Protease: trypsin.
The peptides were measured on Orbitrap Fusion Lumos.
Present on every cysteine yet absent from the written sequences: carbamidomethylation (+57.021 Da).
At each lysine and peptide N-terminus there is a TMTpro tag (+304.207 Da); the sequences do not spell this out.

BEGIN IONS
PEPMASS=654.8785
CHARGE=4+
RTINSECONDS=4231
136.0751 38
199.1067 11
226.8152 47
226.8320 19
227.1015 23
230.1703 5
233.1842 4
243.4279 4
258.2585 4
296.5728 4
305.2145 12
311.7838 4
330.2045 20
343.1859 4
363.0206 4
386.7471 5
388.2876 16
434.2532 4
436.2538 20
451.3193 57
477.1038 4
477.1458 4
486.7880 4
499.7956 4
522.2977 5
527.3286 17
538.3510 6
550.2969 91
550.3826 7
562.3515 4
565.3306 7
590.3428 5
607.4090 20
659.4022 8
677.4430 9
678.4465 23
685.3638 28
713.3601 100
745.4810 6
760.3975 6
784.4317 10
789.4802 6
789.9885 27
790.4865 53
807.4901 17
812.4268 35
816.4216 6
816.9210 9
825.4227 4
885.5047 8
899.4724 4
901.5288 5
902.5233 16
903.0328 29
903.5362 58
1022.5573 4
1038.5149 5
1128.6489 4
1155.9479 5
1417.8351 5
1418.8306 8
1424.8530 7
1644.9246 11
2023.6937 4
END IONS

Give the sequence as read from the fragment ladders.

The precursor's neutral mass is 2615.485 Da, given m/z 654.8785 and charge 4+.

Beginning at water plus a proton (19.018), read the y ions from the C-terminus:
y1 451.3193: +432.3015 = K(+304.21)
y2 550.3826: +99.0633 = V
y3 607.4090: +57.0264 = G
y4 678.4465: +71.0375 = A
y5 807.4901: +129.0436 = E
Whole peptide (MH+) minus the last y ion: 1809.00 = a gap, left open

In the b series, reading runs from the N-terminus and begins at a proton (1.007):
b1 436.2538: +435.2465 = M with the terminal +304.21
b2 550.2969: +114.0431 = N
b3 713.3601: +163.0632 = Y
b4 812.4268: +99.0667 = V
b6 1038.5149: +226.0881 = tentatively E + P, order unknown

From b 1038.5149, y 807.4901 and the neutral mass: 771.49 = a gap, left open

Together the steps give MNYV(226.0881 Da)(771.49 Da)EAGVK, with each open stretch written as its mass.

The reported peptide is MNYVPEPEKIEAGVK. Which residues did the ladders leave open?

226.0881: PE, 226.095 by calculation
771.49: PEK(tmtpro)I, 771.482 by calculation
Total: 2615.481 Da calculated, 2615.485 Da from the precursor.

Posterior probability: 99%
Peak identities:
imm(Y): 136.0751
int(PE-CO): 199.1067
int(PE): 227.1015
tag ion: 305.2145
b1: 436.2538
y1: 451.3193
a2: 522.2977
b2: 550.2969
y2: 550.3826
int(EK): 562.3515
y3: 607.4090
int(PEK): 659.4022
y4: 678.4465
a3: 685.3638
b3: 713.3601
a4: 784.4317
y5-H2O: 789.4802
y9 2+: 789.9885
y5: 807.4901
b4: 812.4268
int(PEPEK): 885.5047
int(PEKIE): 901.5288
y11 2+: 903.0328
y11 2+ isotope: 903.5362
b6: 1038.5149